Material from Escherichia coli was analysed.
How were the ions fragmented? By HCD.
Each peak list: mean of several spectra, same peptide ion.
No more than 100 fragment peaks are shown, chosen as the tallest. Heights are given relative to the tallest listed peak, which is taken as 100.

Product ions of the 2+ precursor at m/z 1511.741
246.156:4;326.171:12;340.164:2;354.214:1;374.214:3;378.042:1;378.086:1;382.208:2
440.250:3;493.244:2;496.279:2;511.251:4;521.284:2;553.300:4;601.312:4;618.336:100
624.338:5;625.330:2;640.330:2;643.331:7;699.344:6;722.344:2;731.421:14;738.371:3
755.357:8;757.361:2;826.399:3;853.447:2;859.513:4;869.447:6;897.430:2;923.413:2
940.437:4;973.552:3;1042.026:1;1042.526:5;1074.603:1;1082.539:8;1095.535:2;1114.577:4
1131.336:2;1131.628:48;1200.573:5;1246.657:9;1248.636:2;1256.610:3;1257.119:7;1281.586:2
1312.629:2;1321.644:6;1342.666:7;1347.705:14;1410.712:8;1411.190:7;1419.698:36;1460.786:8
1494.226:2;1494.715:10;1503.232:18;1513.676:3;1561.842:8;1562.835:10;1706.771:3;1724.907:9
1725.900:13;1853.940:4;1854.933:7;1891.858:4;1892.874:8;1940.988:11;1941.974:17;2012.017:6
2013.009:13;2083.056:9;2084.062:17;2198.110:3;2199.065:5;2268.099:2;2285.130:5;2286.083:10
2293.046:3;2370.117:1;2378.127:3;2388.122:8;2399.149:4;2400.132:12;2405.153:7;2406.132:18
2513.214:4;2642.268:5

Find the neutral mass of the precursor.
First m/z − 1.00728, then × 2: 3021.467 Da.

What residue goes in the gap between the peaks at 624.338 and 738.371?
Measured gap 114.033 versus residue mass 114.043: a match to asparagine (N).

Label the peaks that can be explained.
618.34 = y5, 1131.63 = y10, 1503.23 = p-17(2+), 2406.13 = b23 M+1, 2084.06 = y19 M+1, 1941.97 = y17 M+1, 731.42 = y6, 1347.71 = y12, 1725.90 = y15 M+1, 2013.01 = y18 M+1, 326.17 = PVE internal, 2400.13 = y22 M+1, 1940.99 = y17, 1562.84 = y14 M+1, 1724.91 = y15, 2083.06 = y19, 1246.66 = y11, 1561.84 = y14, 2388.12 = b23-17, 1460.79 = y13, 1892.87 = b18 M+1, 1257.12 = y23(2+) M+1, 1854.93 = y16 M+1, 2405.15 = b23, 2012.02 = y18, 624.34 = b6, 2285.13 = y21, 553.30 = PVELN internal, 511.25 = b5, 859.51 = y7, 1891.86 = b18, 1853.94 = y16, 2399.15 = y22, 246.16 = y2, 940.44 = b9, 601.31 = y5-17, 973.55 = y8, 374.21 = y3, 1256.61 = y23(2+), 738.37 = b7, 640.33 = PVELNS internal, 382.21 = b4, 1312.63 = y24-17(2+), 923.41 = b9-17, 521.28 = y4, 493.24 = b5-18, 2268.10 = y21-17, 1042.03 = y19(2+), 1074.60 = y9, 354.21 = a4

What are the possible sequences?
1. GQPVELNSDAASEYTLTDGTNKIPFQAR [high, 99%]